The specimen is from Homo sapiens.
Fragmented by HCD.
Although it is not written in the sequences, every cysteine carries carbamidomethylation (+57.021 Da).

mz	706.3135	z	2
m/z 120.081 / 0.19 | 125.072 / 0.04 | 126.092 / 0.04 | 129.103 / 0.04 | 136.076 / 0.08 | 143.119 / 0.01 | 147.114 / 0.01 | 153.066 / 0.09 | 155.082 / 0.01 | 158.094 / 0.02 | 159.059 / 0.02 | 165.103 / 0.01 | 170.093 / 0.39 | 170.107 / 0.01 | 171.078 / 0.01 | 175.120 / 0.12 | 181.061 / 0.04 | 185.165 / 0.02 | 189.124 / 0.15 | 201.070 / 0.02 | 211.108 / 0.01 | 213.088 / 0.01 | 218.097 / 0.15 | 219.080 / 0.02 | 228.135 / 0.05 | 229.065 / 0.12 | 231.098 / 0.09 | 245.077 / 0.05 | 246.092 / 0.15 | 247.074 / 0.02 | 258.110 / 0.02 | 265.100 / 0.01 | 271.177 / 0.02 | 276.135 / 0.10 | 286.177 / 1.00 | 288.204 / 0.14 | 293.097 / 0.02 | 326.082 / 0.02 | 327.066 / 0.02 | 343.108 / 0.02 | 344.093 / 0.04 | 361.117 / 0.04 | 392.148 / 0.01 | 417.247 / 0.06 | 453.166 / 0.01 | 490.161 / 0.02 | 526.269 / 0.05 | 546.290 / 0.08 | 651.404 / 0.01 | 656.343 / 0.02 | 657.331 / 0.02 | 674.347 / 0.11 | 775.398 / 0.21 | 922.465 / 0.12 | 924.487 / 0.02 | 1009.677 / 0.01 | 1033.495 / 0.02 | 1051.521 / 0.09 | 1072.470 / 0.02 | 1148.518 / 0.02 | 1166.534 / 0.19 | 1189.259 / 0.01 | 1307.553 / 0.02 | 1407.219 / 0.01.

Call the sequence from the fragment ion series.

The precursor has m/z 706.3135 and charge 2+, which gives a neutral mass of 1410.612 Da.

y series, reading in from the C-terminus, initial value water plus a proton (19.018):
y1 175.120: +156.102 = R
y2 288.204: +113.084 = L/I
y3 417.247: +129.043 = E
y4 546.290: +129.043 = E
y5 674.347: +128.057 = Q
y6 775.398: +101.051 = T
y7 922.465: +147.067 = F
y9 1166.534: +244.069 = a gap that fits D + E, or M(+15.99) + P (order open)
Subtracting the last y ion from MH+: 245.09 = a gap that fits M + N (order open)

The b ions, taken from the N-terminus, build up from a proton (1.007):
b2 246.092: +245.085 = a gap that fits M + N (order open)
b3 361.117: +115.025 = D
b4 490.161: +129.044 = E

Sequence with mass gaps: {245.085}DEFTQEELR. L stands for leucine or isoleucine, which have the same mass.

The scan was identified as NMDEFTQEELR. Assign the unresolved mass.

245.085 Da is NM, whose residues add up to 245.083.
The peptide's calculated mass is 1410.609 Da.

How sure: 99%
Assignments: 120.081 (F immonium) | 158.094 (y1-NH3) | 175.120 (y1) | 218.097 (a2) | 219.080 (internal MD-CO) | 229.065 (b2-NH3) | 245.077 (internal DE) | 246.092 (b2) | 247.074 (internal MD) | 258.110 (internal QE) | 271.177 (y2-NH3) | 288.204 (y2) | 343.108 (b3-H2O) | 344.093 (b3-NH3) | 361.117 (b3) | 392.148 (internal DEF) | 417.247 (y3) | 490.161 (b4) | 546.290 (y4) | 656.343 (y5-H2O) | 674.347 (y5) | 775.398 (y6) | 922.465 (y7) | 1033.495 (y8-H2O) | 1148.518 (y9-H2O) | 1166.534 (y9)